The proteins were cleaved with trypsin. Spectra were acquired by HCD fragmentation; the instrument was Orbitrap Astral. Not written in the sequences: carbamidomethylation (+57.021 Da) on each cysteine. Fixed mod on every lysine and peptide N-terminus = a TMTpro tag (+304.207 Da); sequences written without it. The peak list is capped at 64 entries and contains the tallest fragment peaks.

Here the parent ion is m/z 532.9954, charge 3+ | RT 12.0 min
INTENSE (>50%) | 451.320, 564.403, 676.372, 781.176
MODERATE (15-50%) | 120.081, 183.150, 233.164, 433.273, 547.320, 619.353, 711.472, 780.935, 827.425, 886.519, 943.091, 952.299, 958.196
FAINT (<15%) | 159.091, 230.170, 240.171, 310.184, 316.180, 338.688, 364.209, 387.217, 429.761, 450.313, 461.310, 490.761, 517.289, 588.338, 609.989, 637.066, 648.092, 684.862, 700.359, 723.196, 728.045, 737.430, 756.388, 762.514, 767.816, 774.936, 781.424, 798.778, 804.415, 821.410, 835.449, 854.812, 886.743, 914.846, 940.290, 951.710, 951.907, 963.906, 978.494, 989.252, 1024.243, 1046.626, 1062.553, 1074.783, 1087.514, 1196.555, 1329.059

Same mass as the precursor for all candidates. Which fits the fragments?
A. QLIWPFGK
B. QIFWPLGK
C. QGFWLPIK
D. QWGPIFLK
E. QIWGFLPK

D. Matched ions (b and y): 2 for A, 2 for B, 3 for C, 8 for D and 2 for E.

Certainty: confident, 99%
Annotation: y1 = 451.320, y2 = 564.403, y3 = 711.472, y5²⁺ = 461.310, b1 = 433.273, b2 = 619.353, b3 = 676.372, b5 = 886.519, Imm-F = 120.081, Imm-W = 159.091